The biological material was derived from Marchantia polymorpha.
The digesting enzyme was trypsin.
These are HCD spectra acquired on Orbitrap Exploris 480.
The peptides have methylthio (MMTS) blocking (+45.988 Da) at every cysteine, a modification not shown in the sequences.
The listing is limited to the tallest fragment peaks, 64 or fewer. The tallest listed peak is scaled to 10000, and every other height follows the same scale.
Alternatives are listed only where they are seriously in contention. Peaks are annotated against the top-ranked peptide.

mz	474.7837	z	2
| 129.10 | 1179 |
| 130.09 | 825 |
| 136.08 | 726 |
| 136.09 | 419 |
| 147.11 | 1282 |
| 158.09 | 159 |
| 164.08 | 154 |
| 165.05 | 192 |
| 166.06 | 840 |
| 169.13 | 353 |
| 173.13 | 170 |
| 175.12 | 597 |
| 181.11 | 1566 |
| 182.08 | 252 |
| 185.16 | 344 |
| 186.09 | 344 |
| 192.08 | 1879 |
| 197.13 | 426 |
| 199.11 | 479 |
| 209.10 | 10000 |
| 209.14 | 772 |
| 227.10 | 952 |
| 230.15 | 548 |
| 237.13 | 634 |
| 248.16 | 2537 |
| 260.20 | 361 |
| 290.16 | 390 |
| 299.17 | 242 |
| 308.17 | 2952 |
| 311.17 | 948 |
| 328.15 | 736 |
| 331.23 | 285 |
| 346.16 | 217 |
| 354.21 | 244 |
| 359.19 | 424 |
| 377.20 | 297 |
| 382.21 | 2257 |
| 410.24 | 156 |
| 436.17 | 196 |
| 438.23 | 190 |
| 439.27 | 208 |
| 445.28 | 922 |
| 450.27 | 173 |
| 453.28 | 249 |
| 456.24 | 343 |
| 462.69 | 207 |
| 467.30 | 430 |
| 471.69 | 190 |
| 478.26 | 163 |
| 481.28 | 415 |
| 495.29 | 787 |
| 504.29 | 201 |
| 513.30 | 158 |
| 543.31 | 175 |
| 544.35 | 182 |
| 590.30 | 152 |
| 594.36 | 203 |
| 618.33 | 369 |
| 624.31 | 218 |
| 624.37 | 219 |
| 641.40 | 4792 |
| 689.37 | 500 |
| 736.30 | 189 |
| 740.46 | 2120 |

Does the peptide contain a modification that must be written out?
None.

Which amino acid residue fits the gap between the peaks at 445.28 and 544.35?
The spacing of 99.07 matches valine (V), whose residue mass is 99.07.

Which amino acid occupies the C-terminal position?
Residue: lysine (K).

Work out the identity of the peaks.
147.11 (y1), 260.20 (y2), 331.23 (y3), 445.28 (y4), 544.35 (y5), 641.40 (y6), 740.46 (y7), 439.27 (y8++), 209.10 (b2), 308.17 (b3), 504.29 (b5), 618.33 (b6), 689.37 (b7), 129.10 (y1-H2O), 130.09 (y1-NH3), 624.37 (y6-NH3), 290.16 (b3-H2O), 181.11 (a2), 158.09 (int. NA-CO), 169.13 (int. VP-CO), 186.09 (int. NA), 197.13 (int. VP), 209.14 (int. HV-CO), 237.13 (int. HV), 299.17 (int. NAL), 311.17 (int. PVN), 382.21 (int. PVNA), 410.24 (int. VPVN), 495.29 (int. PVNAL)

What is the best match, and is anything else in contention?
#1 AHVPVNALK: 0.99

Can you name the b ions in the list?
b2, b3, b5, b6 and b7.

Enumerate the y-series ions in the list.
y1, y2, y3, y4, y5, y6, y7 and y8.

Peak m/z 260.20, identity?
That's y2 at m/z 260.20, in other words the last 2 residues (LK), charge 1+.

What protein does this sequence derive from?
Uncharacterized protein (AXG93_4751s1080, A0A176VFI2), residues 837 to 845.